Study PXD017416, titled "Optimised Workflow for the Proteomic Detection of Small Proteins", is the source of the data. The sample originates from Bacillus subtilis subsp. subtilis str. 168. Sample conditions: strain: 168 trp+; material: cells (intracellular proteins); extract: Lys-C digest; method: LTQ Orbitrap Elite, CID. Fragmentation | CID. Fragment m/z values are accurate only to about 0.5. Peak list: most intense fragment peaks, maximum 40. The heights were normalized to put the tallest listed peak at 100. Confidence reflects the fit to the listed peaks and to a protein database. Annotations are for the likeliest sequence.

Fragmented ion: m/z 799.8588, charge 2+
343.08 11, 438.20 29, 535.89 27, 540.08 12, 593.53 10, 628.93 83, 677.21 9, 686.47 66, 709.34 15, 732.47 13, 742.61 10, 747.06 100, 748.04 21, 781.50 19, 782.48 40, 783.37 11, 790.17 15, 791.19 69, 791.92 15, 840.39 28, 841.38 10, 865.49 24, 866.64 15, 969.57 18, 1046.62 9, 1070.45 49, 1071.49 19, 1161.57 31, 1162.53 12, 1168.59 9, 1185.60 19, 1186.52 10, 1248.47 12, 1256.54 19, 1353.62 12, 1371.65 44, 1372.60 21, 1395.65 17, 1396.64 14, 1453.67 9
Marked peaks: 438.20 is y4 | 709.34 is y6 +RD | 840.39 is y7 +M | 969.57 is y8 +E | 1070.45 is y9 +T | 535.89 is y9++ | 1185.60 is y10 +D | 593.53 is y10++ | 1256.54 is y11 +A | 628.93 is y11++ | 1371.65 is y12 +D | 686.47 is y12++ | 343.08 is b3 +NID | 1046.62 is b9 | 1161.57 is b10 +D | 1248.47 is b11 +S | 1395.65 is b12 +F | 1168.59 is y10-NH3 | 1353.62 is y12-H2O | 791.19 is p-H2O++ | 841.38 is y7 isotope | 1071.49 is y9 isotope | 1162.53 is b10 isotope | 1186.52 is y10 isotope | 1372.60 is y12 isotope | 1396.64 is b12 isotope
Putative peptide: NIDADTEMRDSFGK
Reliability: almost certain
Molecular formula: C65H103N19O26S; Matched intensity: 68%; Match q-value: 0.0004; Organism: Bacillus subtilis; Measured neutral mass: 1597.703 Da; Order taken from the database: N1-I2, G13-K14